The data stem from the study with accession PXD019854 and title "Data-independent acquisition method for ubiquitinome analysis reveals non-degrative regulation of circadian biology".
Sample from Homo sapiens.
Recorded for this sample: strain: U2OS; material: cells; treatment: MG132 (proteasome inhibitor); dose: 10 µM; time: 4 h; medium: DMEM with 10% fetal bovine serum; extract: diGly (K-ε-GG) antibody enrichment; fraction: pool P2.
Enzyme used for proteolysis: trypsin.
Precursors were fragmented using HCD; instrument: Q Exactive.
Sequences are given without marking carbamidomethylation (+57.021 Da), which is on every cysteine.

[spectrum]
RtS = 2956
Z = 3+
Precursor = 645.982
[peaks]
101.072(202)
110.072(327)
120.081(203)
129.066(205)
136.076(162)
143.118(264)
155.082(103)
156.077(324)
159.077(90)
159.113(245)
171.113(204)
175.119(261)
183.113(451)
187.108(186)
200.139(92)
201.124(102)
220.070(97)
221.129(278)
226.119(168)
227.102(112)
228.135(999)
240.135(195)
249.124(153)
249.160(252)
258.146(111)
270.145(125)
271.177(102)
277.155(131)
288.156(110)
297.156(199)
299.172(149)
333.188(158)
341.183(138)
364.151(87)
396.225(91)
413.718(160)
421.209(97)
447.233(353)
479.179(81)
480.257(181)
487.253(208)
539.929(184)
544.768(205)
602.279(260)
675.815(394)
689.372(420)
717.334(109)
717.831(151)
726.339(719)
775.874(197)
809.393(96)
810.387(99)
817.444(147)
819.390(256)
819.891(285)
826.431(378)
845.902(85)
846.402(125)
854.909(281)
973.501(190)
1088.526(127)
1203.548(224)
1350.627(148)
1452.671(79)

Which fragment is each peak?
175.119 is y1+; 333.188 is y3+; 447.233 is y4+; 689.372 is y5+; 826.431 is y6+; 413.718 is y6++; 973.501 is y7+; 487.253 is y7++; 1088.526 is y8+; 544.768 is y8++; 1203.548 is y9+; 602.279 is y9++; 1350.627 is y10+; 675.815 is y10++; 726.339 is y11++; 775.874 is y12++; 819.390 is y13++; 854.909 is y14++; 129.066 is b2+; 228.135 is b3+; 299.172 is b4+; 845.902 is b15++; 717.334 is y11-H2O++; 717.831 is y11-NH3++; 810.387 is y13-H2O++; 846.402 is y14-NH3++; 101.072 is a2+; 200.139 is a3+; 271.177 is a4+; 143.118 is AV-CO internal; 159.077 is AS internal; 159.113 is SV-CO internal; 171.113 is AV internal; 183.113 is VT-H2O internal; 187.108 is SV internal; 201.124 is VT internal; 221.129 is TF-CO internal; 240.135 is VAS-H2O internal; 249.124 is TF internal; 258.146 is VAS internal; 270.145 is SVT-H2O internal; 288.156 is SVT internal; 364.151 is TFD internal; 479.179 is TFDD internal; 110.072 is imm(H); 120.081 is imm(F); 819.891 is y13++ isotope

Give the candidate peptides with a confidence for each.
GAVASVTFDDFHK(+114.04)NSAR
Match probability: 99%

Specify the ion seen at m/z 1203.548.
m/z 1203.548 is identified as y9+, representing the last 9 residues (DDFHKNSAR), charge 1+.

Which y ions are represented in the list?
y1, y3, y4, y5, y6, y7, y8, y9, y10, y11, y12, y13 and y14.

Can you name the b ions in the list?
b2, b3, b4 and b15.

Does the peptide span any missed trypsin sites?
No, none.